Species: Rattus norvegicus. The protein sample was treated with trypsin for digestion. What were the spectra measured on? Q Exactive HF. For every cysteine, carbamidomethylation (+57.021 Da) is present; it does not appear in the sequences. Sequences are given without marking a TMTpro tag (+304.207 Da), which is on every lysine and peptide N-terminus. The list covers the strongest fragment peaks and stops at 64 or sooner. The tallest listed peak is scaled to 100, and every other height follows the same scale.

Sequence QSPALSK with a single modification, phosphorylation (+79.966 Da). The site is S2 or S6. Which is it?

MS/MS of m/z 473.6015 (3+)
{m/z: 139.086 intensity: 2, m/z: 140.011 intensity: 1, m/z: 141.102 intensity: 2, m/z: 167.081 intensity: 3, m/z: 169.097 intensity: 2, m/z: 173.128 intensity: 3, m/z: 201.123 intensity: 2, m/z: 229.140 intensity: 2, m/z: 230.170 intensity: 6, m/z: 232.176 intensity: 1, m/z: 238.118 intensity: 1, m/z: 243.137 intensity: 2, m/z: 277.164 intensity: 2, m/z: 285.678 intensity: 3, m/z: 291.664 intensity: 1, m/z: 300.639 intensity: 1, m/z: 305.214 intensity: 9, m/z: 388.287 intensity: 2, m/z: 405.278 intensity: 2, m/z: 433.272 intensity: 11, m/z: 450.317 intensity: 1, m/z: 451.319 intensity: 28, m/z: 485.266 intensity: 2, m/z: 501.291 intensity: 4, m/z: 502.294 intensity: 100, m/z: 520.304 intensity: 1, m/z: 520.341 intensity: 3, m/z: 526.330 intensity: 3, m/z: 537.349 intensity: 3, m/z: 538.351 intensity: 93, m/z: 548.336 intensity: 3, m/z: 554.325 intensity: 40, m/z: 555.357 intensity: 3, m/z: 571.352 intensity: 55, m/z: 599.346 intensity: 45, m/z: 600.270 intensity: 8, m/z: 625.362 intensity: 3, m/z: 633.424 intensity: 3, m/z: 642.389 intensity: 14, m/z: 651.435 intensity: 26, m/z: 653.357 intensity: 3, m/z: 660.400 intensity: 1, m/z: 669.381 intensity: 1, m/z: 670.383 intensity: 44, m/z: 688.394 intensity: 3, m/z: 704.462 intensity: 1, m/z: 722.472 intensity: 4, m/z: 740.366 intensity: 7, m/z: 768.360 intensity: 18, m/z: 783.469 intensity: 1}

site: S2 | peptide: QS(+79.97)PALSK. Modification at S2 explains y2+ at 538.351, y3+ at 651.435 and b4+ at 768.360; modification at S6 does not.

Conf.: 0.99
Peak labels: 141.10 int. PA-CO, 169.10 int. PA, 173.13 int. LS-CO, 201.12 int. LS, 305.21 intact tag, 405.28 a1+, 433.27 b1+, 451.32 y1+, 502.29 b2-H3PO4+, 520.34 y2-H2O+, 538.35 y2+, 599.35 b3-H3PO4+, 600.27 b2+, 633.42 y3-H2O+, 651.44 y3+, 670.38 b4-H3PO4+, 704.46 y4-H2O+, 722.47 y4+, 740.37 a4+, 768.36 b4+, 783.47 b5-H3PO4+